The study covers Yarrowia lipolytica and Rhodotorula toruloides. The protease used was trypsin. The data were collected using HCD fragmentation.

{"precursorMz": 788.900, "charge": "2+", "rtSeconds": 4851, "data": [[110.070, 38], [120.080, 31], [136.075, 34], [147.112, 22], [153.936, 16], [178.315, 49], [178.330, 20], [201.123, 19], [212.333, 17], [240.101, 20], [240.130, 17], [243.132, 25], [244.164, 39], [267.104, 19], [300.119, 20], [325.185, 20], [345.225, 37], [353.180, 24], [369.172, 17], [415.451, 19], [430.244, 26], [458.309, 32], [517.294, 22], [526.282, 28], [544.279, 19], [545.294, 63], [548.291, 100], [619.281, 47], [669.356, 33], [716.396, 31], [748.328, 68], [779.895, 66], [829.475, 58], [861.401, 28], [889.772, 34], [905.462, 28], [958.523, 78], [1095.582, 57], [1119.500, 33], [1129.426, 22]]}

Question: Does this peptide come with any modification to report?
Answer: Yes, it is modified: cyclisation to pyroglutamate on the N-terminus.

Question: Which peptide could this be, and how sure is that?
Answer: [Gln->pyro-Glu]-QQLEHELEEIGIR - 0.99

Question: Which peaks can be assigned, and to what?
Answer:
110.070	imm(H)
240.101	b(2)
243.132	int(LE)
325.185	a(3)
345.225	y(3)
353.180	b(3)
458.309	y(4)
548.291	y(9)++
619.281	b(5)
669.356	y(11)++
716.396	y(6)
748.328	b(6)
779.895	prec-H2O++
829.475	y(7)
861.401	b(7)
958.523	y(8)
1095.582	y(9)
1119.500	b(9)